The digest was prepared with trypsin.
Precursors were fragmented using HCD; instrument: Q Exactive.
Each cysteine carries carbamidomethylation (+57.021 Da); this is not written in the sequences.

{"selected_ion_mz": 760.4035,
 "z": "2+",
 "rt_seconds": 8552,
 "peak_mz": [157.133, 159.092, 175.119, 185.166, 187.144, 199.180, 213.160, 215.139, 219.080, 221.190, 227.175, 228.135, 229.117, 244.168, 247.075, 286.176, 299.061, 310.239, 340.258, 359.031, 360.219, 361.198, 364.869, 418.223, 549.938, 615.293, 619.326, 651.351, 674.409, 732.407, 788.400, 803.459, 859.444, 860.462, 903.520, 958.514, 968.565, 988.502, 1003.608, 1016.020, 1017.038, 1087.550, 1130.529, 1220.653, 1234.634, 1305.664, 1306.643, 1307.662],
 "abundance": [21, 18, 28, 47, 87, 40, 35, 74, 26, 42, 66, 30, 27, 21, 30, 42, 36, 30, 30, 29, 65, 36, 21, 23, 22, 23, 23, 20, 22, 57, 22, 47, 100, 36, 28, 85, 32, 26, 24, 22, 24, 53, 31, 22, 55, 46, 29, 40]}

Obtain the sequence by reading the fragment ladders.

The neutral mass calculated from the precursor m/z 760.4035 and charge 2+ is 1518.792 Da.

y ions: C-terminus first, starting mass water plus a proton (19.018):
y1 175.119: +156.101 = R
y2 361.198: +186.079 = W
y3 418.223: +57.025 = G
y? 788.400: +370.177 = a gap (residues unknown)
y? 859.444: +71.044 = A
y? 958.514: +99.070 = V
y? 1087.550: +129.036 = E
y? 1234.634: +147.084 = F
y? 1305.664: +71.030 = A
Remainder from the last y ion to MH+: 214.14 = possibly L/I + T (order not shown)

b ladder, starting at 1.007 for a proton, read from the N-terminus:
b2 215.139: +214.132 = possibly L/I + T (order not shown)
b3 286.176: +71.037 = A

These singly charged ions give only part of the sequence: [gap 214.132]AFEVA[gap 370.177]GWR.

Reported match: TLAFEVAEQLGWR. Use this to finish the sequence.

214.132: TL, 214.132 by calculation
370.177: EQL, 370.185 by calculation
Calculated mass 1518.783 Da; observed 1518.792 Da.

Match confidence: probable
What each peak is:
W immonium	159.092
y1+	175.119
a2+	187.144
b2+	215.139
int(EV)	229.117
b3+	286.176
y2+	361.198
y3+	418.223
y6+	788.400
y7+	859.444
y8+	958.514
y9+	1087.550
y10+	1234.634
y11+	1305.664